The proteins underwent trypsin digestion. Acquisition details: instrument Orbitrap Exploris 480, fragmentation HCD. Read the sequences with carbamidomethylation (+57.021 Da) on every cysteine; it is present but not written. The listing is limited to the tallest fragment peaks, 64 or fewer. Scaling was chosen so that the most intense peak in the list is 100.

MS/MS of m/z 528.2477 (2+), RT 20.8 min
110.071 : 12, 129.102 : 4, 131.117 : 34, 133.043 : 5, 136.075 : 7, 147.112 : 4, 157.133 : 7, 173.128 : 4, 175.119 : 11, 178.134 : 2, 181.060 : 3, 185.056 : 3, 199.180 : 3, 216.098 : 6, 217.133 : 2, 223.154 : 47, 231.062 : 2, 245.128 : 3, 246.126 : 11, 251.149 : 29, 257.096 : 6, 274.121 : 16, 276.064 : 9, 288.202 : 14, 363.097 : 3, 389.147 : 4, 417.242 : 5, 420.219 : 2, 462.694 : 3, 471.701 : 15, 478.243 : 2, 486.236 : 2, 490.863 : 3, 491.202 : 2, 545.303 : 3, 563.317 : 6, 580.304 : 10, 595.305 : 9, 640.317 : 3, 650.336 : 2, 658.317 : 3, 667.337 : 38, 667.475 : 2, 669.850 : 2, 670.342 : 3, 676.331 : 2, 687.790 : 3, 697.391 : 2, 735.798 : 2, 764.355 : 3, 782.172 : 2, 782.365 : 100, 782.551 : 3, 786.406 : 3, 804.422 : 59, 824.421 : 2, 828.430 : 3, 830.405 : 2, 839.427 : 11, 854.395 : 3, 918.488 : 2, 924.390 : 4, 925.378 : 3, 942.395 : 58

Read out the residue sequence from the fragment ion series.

Precursor at m/z 528.2477 and 2+, hence neutral mass 1054.481 Da.

y ladder, starting at 19.018 for water plus a proton, read from the C-terminus:
y1 175.119: +156.101 = R
y2 288.202: +113.083 = L/I
y3 417.242: +129.040 = E
y4 580.304: +163.062 = Y
y5 667.337: +87.033 = S
y6 782.365: +115.028 = D
y7 942.395: +160.030 = C(+57.02)
Going from the last y ion to the whole peptide (MH+): 113.09 = L/I

From a start of one proton (1.007), the b ions read from the N-terminal end:
b2 274.121: +273.114 = maybe C(+57.02) + L/I, or S + W; order not shown
b3 389.147: +115.026 = D

The matched sequence, LCDSYEIR, has a theoretical mass of 1054.475 Da. These steps cannot tell L from I.

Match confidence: highly likely
Fragment matches: {"y1": 175.119, "y2": 288.202, "y3": 417.242, "y4": 580.304, "y5": 667.337, "y6": 782.365, "y7": 942.395, "y7^2": 471.701, "b2": 274.121, "b3": 389.147, "y6-18": 764.355, "y7-18": 924.390, "y7-18^2": 462.694, "a2": 246.126, "internal-CD": 276.064, "internal-CDS": 363.097, "imm C(cam)": 133.043, "imm Y": 136.075}